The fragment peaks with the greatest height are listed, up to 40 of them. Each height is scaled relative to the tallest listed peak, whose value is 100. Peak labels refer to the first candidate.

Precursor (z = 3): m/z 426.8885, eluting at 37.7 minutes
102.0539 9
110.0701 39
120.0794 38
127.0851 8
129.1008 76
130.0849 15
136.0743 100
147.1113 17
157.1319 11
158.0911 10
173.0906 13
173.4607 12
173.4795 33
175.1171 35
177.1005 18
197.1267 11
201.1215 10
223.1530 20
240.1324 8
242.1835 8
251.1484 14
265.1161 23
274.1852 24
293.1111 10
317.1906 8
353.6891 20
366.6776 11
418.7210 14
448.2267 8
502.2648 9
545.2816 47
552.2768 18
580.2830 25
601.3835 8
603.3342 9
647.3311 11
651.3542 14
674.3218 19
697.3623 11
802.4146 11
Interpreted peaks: 102.05 is imm. E, 136.07 is imm. Y, 158.09 is y1-NH3, 175.12 is y1, 265.12 is a2, 293.11 is b2, 317.19 is y3, 448.23 is y4, 545.28 is y5, 674.32 is y6, 802.41 is y7
Top candidate: YEALKEPMAAR, probability 0.99
Monoisotopic mass: 1277.6438 Da
Precursor error: -0.1 ppm
Backbone bonds with an ion: 7 of 10
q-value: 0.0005
Measured neutral mass: 1277.644 Da
Order not shown by the fragments: Y1-E2, A3-L4

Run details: The biological material was derived from Labeo rohita. Sample conditions: material: intestine tissue; treatment: vehicle (PBS injection); time: 48 hours post infection. The digest was prepared with trypsin. The instrument in this experiment was Orbitrap Fusion; ions were fragmented by HCD.